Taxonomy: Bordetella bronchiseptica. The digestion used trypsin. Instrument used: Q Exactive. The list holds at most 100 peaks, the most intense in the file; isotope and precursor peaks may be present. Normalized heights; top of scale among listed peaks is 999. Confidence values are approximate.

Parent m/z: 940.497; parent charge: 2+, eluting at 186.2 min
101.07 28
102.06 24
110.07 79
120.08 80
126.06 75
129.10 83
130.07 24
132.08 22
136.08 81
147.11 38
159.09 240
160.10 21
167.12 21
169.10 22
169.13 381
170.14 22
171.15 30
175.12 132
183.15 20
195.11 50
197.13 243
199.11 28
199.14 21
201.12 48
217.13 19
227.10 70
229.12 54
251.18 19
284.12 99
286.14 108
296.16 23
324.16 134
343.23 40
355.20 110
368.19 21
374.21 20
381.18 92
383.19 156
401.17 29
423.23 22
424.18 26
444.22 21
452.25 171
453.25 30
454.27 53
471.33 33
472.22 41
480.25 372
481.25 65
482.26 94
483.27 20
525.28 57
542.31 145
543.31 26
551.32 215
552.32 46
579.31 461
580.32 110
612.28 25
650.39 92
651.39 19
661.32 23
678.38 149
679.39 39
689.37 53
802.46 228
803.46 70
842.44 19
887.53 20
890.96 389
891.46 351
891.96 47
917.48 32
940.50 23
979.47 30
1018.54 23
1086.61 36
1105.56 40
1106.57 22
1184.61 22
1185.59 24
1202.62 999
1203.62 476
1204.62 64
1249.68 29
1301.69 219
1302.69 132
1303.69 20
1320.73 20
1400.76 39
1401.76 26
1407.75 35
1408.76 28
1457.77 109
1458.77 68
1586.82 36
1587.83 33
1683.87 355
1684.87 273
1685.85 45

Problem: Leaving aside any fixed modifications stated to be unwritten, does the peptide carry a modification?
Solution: None.

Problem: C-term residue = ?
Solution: Arginine (R)

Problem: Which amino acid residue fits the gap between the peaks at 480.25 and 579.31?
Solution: Here the gap is 99.06, a match for valine (V) with its residue mass of 99.07.

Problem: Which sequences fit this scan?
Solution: VPPEGVVPSTDLFPAAQR (firm)

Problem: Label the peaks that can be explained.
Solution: y1 = 175.12, y3 = 374.21, y5 = 542.31, y6 = 689.37, y7 = 802.46, y8 = 917.48, y9 = 1018.54, y10 = 1105.56, y11 = 1202.62, y12 = 1301.69, y13 = 1400.76, y14 = 1457.77, y15 = 1586.82, y16 = 1683.87, y16++ = 842.44, y17++ = 890.96, b2 = 197.13, b4 = 423.23, b5 = 480.25, b6 = 579.31, b7 = 678.38, y5-NH3 = 525.28, y11-H2O = 1184.61, y11-NH3 = 1185.59, a2 = 169.13, a5 = 452.25, a6 = 551.32, a7 = 650.39, prec++ = 940.50, internal PP-CO = 167.12, internal PA = 169.10, internal VV-CO = 171.15, internal PP = 195.11, internal PE-CO = 199.11, internal VV = 199.14, internal DL-CO = 201.12, internal PE = 227.10, internal DL = 229.12, internal PEG = 284.12, internal EGV = 286.14, internal PPE = 324.16, internal PAAQ = 368.19, internal PPEG = 381.18, internal PEGV = 383.19, internal PSTD = 401.17, internal PEGVV = 482.26, internal PSTDLF = 661.32, imm Q = 101.07, imm E = 102.06, imm F = 120.08, a2 13C = 170.14, a5 13C = 453.25, b5 13C = 481.25, internal PEGVV 13C = 483.27, y5 13C = 543.31, a6 13C = 552.32, b6 13C = 580.32, a7 13C = 651.39, b7 13C = 679.39, y7 13C = 803.46, y17++ 13C = 891.46, y17++ 13C2 = 891.96, y10 13C = 1106.57, y11 13C = 1203.62, y11 13C2 = 1204.62, y12 13C = 1302.69, y12 13C2 = 1303.69, y13 13C = 1401.76, y14 13C = 1458.77, y15 13C = 1587.83, y16 13C = 1684.87